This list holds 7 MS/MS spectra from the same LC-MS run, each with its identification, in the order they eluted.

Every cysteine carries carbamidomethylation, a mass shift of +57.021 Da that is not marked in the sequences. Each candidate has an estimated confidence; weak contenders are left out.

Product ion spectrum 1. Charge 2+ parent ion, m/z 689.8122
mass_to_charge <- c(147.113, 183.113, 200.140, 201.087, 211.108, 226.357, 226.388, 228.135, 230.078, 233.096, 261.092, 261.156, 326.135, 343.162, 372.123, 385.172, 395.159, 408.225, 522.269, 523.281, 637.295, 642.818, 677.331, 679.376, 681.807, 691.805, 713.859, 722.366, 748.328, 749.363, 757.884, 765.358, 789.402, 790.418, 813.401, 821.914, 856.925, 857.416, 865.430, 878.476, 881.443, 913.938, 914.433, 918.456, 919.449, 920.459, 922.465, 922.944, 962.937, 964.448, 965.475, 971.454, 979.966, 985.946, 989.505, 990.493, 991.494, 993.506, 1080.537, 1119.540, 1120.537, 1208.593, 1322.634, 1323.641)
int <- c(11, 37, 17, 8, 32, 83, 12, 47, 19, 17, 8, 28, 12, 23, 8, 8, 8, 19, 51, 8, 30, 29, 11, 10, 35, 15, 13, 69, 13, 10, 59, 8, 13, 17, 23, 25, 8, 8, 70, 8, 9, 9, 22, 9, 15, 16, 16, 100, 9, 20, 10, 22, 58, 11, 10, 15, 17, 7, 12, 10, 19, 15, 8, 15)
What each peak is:
ion	m/z
y1	147.113
a2	233.096
b2	261.092
b3-H2O	372.123
y6	789.402
y7	918.456
y8	989.505
Suggested sequence: EMEAELEDERK
P(correct): 0.90
Observed mass: 1377.610 Da

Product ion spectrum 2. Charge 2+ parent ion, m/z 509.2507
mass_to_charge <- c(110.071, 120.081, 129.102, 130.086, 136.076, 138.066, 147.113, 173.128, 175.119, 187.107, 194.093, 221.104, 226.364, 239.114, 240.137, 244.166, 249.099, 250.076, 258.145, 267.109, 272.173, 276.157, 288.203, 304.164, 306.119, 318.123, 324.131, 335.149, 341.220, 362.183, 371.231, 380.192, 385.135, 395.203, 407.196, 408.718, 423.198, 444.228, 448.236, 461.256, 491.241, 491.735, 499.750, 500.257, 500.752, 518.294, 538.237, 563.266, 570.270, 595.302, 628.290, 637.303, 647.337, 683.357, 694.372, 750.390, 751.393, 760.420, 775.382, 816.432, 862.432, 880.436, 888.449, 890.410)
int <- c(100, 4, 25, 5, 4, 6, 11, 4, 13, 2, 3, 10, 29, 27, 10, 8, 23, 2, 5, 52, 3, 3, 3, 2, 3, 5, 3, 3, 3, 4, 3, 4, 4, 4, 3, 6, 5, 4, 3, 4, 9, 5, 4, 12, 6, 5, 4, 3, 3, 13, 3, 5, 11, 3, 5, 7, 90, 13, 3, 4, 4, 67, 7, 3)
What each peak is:
ion	m/z
immonium H	110.071
immonium F	120.081
y1	175.119
a2	239.114
b2-H2O	249.099
b2	267.109
internal GVF	304.164
b3-H2O	306.119
y2-NH3	318.123
b3	324.131
y2	335.149
a4	395.203
b4	423.198
y3	448.236
b5	570.270
y4	595.302
b6	683.357
y5	694.372
y6	751.393
y7-H2O	862.432
y7	880.436
Suggested sequence: HEGVFICR
P(correct): 0.99
Observed mass: 1016.487 Da

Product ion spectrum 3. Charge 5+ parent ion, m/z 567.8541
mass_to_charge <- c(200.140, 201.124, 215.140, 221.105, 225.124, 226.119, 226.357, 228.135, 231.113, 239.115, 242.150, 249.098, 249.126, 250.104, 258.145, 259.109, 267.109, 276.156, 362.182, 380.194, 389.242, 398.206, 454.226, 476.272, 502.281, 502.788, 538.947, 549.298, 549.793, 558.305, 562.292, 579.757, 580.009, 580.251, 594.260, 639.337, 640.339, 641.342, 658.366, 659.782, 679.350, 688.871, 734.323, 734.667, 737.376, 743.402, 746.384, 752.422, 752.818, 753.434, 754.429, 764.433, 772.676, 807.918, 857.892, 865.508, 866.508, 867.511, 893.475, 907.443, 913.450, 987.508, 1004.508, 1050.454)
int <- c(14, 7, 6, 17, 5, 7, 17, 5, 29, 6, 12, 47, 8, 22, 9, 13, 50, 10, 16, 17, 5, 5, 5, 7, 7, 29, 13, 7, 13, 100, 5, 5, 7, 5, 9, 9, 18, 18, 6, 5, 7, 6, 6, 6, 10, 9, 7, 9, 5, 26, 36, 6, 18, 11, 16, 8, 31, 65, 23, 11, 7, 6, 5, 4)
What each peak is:
ion	m/z
a2	249.126
b2-H2O	259.109
y9++	594.260
y10++	659.782
y17+++	734.323
y11++	752.818
y18+++	772.676
y13++	857.892
y8	1050.454
Suggested sequence: EFGSVDDENKPIWMHAEEREECK
P(correct): 0.90
Observed mass: 2834.234 Da
Probable second peptide in the scan: EHLLSYLEK (2+, m/z 566.31): b2 267.109, y2 276.156, b3 380.194, y3 389.242, y5 639.337, y6 752.422, y7 865.508

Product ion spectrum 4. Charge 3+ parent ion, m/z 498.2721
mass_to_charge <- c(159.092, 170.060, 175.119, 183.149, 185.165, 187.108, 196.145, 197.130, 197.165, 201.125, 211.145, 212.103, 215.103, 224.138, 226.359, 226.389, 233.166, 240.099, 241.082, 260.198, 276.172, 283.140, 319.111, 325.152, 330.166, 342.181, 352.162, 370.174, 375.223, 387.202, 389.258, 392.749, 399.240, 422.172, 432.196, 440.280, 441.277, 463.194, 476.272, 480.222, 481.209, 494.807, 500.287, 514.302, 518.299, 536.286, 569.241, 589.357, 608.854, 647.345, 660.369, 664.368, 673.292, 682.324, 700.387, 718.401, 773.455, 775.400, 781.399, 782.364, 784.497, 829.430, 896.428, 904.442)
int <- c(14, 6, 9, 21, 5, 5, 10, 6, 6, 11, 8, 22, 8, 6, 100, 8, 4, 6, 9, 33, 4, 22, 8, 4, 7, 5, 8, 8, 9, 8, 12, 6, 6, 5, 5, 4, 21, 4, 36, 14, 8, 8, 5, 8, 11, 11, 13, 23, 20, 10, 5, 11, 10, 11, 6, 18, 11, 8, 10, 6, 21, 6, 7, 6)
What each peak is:
ion	m/z
y2	260.198
b2	276.172
internal ITD	330.166
y3	375.223
b3	389.258
y4	476.272
b4-H2O	500.287
b4	518.299
y5	589.357
b5	647.345
y6-H2O	700.387
y6	718.401
b6	775.400
y7-NH3	829.430
b7	904.442
Suggested sequence: KFLEEQEITDLK
P(correct): 0.90
Observed mass: 1491.794 Da

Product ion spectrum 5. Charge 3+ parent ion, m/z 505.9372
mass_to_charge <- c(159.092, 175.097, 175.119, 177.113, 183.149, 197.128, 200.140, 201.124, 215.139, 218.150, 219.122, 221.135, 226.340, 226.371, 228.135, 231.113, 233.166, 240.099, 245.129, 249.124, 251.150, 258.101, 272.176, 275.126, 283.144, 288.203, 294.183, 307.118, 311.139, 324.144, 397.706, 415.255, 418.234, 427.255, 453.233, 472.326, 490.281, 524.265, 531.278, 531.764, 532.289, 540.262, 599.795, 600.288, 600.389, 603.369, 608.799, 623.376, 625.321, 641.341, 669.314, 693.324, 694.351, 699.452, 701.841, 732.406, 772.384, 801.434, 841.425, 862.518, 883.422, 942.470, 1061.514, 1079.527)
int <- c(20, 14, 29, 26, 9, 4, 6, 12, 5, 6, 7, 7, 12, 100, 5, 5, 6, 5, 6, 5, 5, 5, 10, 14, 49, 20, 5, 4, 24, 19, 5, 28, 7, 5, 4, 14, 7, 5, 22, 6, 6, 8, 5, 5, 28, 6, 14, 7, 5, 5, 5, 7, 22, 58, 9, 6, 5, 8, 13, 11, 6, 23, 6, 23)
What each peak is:
ion	m/z
y1	175.119
y2	288.203
y4	490.281
y5	603.369
y6	732.406
Suggested sequence: QSQALQQELAMLR
P(correct): 0.90
Observed mass: 1514.790 Da

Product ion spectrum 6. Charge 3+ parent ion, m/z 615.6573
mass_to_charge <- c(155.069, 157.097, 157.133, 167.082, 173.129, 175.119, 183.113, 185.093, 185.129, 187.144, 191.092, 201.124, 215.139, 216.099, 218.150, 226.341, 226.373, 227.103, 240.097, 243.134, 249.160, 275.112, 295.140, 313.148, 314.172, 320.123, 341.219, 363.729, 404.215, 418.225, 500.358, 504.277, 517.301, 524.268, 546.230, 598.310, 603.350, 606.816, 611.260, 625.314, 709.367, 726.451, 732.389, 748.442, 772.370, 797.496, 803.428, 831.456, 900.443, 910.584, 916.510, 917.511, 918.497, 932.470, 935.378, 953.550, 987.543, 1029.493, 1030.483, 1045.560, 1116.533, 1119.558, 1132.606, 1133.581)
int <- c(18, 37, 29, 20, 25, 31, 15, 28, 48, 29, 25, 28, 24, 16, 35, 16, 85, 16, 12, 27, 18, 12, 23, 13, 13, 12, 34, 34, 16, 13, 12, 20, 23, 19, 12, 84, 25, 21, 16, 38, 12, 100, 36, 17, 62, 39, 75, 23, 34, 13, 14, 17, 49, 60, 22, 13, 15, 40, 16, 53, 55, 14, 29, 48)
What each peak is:
ion	m/z
y1	175.119
y6++	363.729
y4	500.358
b5	546.230
y6	726.451
y7	797.496
y8	910.584
b8	935.378
b9-H2O	1030.483
Suggested sequence: QVCGTPEYIAPEVILR
P(correct): 0.90
Observed mass: 1843.950 Da

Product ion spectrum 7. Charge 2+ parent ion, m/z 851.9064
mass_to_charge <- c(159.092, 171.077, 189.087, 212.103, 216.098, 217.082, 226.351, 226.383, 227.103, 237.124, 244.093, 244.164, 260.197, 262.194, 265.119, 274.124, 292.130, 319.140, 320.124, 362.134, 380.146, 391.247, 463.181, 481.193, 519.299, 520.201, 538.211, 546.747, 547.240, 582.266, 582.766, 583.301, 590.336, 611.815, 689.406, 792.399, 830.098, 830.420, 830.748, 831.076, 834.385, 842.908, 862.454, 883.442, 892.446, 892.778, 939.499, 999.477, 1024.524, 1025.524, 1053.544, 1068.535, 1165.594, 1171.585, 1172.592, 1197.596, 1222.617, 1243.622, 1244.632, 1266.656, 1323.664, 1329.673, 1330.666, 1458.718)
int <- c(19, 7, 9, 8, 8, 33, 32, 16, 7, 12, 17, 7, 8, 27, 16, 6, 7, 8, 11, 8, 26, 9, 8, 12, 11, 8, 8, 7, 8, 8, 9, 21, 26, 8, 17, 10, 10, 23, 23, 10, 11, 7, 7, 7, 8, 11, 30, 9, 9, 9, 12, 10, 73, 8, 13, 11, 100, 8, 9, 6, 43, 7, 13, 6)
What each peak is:
ion	m/z
a2	189.087
b2	217.082
internal PE	227.103
internal YT-CO	237.124
y2	260.197
internal YT	265.119
b3-H2O	362.134
b3	380.146
b4-H2O	463.181
b4	481.193
y4	519.299
b5-H2O	520.201
b5	538.211
y10++	583.301
y5	590.336
y11++	611.815
y6	689.406
y8	939.499
y9	1068.535
y10	1165.594
y11	1222.617
y12	1323.664
Suggested sequence: TDYTGPESYVAQMIK
P(correct): 0.99
Observed mass: 1701.798 Da

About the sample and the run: The sample was prepared from Homo sapiens. For digestion, trypsin was used. Acquisition: HCD on Orbitrap Exploris 480.